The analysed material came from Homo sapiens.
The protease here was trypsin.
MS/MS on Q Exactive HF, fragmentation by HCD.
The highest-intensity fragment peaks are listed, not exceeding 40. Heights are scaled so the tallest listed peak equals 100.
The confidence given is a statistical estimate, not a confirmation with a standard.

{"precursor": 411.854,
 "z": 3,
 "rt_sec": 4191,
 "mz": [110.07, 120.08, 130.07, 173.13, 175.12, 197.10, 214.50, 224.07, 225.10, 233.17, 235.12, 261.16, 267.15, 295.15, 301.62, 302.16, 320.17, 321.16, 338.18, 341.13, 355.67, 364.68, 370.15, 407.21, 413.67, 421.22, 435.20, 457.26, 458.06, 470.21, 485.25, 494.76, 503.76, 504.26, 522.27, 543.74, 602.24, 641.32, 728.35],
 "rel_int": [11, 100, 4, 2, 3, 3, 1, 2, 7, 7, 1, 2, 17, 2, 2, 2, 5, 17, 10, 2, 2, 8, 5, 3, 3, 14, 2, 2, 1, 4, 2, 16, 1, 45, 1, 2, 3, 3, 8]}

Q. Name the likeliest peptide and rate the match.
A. FFLSHPS(+79.97)YR (prob. 99%)

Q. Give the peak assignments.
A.
120.08 → immonium F
504.26 → y4-98
267.15 → a2
321.16 → y5-98^2
494.76 → y8-98^2
421.22 → y7-98^2
110.07 → immonium H
338.18 → y2
364.68 → y6-98^2
728.35 → y6-98
233.17 → internal FL-28
225.10 → internal SH
320.17 → y2-18
370.15 → y5^2
470.21 → y7^2
602.24 → y4
197.10 → internal SH-28
175.12 → y1
641.32 → y5-98
407.21 → y3-98
413.67 → y6^2
301.62 → y4^2
261.16 → internal FL
543.74 → y8^2
295.15 → b2
485.25 → internal FLSH
235.12 → internal HP

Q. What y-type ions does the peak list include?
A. y1, y2, y4, y5, y6, y7 and y8.